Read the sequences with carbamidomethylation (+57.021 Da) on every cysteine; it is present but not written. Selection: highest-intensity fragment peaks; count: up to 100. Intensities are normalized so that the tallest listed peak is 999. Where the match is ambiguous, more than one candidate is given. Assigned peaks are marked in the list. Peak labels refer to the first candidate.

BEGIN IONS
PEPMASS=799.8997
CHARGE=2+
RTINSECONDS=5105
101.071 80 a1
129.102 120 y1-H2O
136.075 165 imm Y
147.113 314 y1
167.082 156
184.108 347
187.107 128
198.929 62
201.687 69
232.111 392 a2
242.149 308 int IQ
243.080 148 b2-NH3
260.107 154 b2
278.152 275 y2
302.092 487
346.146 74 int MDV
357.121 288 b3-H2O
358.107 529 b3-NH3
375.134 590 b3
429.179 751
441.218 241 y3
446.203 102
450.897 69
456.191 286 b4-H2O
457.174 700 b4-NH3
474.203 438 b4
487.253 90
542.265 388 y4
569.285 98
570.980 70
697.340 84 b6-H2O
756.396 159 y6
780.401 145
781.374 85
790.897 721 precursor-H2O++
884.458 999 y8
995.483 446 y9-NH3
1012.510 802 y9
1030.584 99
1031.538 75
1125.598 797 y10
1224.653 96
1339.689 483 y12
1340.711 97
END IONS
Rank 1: QMDVIQGATLTYMK
Chance of being right: 99%
Runners-up: nothing close
Mods: none | Molecular formula: C69H115N17O22S2 | Cleavages seen: 10 of 13 | Taxon: Liquorilactobacillus hordei | Order taken from the database: Q1-M2, G7-A8, T9-L10

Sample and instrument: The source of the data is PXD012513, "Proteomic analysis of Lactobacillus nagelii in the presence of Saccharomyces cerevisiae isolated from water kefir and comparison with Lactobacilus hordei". Conditions of this sample: organism: Liquorilactobacillus hordei; strain: TMW 1.1822; material: whole culture cells; treatment: none (single culture); time: 10 hour; medium: water kefir medium. The digestion used trypsin. Recorded with HCD fragmentation (instrument: Q Exactive HF).